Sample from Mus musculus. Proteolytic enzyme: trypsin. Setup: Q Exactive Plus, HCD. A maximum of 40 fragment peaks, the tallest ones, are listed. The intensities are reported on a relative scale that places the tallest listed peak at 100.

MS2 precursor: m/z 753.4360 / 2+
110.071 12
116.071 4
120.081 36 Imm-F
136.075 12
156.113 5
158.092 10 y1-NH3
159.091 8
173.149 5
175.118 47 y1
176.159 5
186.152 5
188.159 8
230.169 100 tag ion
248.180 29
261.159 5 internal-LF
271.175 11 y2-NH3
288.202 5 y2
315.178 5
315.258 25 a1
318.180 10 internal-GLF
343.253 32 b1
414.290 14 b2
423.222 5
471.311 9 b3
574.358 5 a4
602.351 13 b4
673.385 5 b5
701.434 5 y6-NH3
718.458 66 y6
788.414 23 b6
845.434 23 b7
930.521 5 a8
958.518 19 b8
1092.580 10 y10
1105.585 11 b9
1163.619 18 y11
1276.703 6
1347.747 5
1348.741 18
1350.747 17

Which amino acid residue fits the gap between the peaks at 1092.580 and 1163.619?
Gap 71.039: alanine (A), residue mass 71.037.

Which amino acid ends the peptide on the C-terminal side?
Arginine (R).

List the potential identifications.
{"[TMT6plex]-LAGMADGLFLLR": 0.99}

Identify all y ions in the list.
y1, y2, y6, y10 and y11.

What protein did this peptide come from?
Tyrosine-protein kinase ZAP-70 (Zap70, P43404), residues 26 to 37.

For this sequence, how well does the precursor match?
Using the theoretical m/z of 753.4392, one obtains an error of -4.3 ppm.

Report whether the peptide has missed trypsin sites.
It has none.